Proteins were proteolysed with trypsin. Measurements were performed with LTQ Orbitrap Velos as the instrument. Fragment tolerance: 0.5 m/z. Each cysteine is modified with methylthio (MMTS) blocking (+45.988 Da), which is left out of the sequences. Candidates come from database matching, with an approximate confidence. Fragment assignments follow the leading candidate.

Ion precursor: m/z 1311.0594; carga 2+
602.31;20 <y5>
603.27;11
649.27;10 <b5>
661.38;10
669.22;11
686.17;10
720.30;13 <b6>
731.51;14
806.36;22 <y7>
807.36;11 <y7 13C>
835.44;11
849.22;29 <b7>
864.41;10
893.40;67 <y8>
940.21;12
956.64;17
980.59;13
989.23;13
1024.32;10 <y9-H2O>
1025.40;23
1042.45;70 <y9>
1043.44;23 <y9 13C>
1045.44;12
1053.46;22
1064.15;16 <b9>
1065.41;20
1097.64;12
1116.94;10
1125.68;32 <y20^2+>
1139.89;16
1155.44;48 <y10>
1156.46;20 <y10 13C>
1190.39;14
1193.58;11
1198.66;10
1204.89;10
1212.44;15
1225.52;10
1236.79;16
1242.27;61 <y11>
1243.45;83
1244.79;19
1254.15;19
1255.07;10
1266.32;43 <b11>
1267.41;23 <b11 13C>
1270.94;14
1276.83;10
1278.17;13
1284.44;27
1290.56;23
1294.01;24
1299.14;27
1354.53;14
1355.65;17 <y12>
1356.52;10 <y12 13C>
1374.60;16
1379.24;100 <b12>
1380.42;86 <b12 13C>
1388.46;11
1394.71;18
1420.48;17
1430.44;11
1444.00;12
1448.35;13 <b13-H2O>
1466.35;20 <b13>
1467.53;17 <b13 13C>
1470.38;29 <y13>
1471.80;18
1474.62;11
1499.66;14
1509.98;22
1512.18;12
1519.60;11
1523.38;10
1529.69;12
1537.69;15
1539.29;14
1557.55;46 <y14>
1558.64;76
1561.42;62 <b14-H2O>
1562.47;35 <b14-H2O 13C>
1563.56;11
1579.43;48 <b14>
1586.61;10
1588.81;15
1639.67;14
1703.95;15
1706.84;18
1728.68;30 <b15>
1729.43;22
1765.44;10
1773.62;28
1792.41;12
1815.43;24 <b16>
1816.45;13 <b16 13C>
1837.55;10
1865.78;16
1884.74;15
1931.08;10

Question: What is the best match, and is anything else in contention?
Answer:
- (pyro)-QFLQCAESQSDLSLCSGFNEAIR (99%)